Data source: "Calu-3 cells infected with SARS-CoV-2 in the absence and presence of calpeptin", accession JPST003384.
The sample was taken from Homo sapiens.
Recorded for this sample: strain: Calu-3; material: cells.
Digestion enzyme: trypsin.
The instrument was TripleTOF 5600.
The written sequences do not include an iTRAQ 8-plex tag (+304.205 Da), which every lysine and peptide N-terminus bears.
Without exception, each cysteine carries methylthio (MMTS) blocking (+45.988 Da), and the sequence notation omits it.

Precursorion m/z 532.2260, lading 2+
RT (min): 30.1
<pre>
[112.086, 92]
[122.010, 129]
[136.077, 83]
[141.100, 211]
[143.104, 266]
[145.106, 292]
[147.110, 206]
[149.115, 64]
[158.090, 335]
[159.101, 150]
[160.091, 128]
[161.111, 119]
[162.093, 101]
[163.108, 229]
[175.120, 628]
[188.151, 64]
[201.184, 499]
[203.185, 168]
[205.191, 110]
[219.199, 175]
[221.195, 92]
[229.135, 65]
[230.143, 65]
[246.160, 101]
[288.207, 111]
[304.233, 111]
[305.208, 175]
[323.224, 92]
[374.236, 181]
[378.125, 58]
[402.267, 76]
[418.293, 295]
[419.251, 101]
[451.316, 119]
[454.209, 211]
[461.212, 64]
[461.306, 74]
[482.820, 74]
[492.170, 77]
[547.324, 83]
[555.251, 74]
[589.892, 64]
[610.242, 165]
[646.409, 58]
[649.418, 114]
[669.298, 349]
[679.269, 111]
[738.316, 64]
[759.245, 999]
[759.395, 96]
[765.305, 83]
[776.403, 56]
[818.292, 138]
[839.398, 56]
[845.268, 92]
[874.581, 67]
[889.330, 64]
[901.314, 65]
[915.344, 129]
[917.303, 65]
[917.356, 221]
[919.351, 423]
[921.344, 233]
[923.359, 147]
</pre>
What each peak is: y1 +R (175.120); y2 +A (246.160); y6 (610.242); b1 +C (454.209); b2 +T (555.251); b4 +GG (669.298); b5 +C (818.292); b6 +A (889.330); y1-NH3 (158.090); y3-NH3 (378.125); y5-NH3 (492.170); R-NH3 immonium (112.086)
Candidates, best first:
1. CTGGCAR (high, 95%)
Mods: only the fixed ones; Formula: C32[13C]7H70N13[15N]O12S4; Mass error: -1.1 ppm; Bond coverage: 5 of 6; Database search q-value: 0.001; Measured neutral mass: 1062.437 Da; Order not fixed by the main ion series: none